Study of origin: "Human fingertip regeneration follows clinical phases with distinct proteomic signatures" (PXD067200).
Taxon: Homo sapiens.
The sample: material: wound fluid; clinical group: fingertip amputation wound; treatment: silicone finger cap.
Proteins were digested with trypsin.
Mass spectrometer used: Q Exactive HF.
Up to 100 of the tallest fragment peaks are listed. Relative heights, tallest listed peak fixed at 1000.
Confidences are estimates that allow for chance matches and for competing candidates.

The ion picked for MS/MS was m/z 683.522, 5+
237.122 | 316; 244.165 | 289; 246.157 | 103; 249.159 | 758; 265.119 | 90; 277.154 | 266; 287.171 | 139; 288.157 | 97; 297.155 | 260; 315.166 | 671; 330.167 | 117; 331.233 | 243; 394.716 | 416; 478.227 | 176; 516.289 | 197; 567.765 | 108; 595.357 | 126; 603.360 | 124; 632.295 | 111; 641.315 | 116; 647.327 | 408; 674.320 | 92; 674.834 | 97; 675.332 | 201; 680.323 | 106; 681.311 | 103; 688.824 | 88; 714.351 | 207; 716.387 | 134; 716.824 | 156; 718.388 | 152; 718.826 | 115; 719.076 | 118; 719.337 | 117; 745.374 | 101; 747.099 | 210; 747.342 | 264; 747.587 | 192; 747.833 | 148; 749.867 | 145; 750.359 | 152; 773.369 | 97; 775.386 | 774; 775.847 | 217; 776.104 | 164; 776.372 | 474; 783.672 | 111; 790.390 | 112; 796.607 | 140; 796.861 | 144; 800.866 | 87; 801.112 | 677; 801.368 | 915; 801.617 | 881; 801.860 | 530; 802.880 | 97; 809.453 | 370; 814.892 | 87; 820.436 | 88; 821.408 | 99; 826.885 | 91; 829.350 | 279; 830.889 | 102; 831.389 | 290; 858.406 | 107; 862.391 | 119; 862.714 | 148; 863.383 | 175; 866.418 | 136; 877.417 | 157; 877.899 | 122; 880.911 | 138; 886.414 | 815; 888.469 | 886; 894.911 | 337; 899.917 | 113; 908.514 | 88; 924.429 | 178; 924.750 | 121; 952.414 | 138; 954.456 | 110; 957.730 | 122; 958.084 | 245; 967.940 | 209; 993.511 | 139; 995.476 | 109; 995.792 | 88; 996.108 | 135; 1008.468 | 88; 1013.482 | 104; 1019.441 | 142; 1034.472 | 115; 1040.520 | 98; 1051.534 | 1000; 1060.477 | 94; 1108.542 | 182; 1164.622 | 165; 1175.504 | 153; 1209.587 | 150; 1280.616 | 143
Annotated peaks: y8-17 = 886.414, y7^2 = 394.716, y15^2 = 831.389, y21^3 = 829.350, y24^3 = 958.084, y3 = 331.233, y23^3 = 924.429, y22^3 = 862.391, y16^2 = 899.917, y11^2 = 632.295, y20^3 = 783.672, y10^2 = 567.765, y12-17^2 = 680.323, y13^2 = 745.374, y14^2 = 802.880, y25^3 = 995.792, y12^2 = 688.824
ID: LVTDLTK[+58.0055]VHTEC[+57.0215]C[+57.0215]HGDLLEC[+57.0215]ADDRADLAK 60%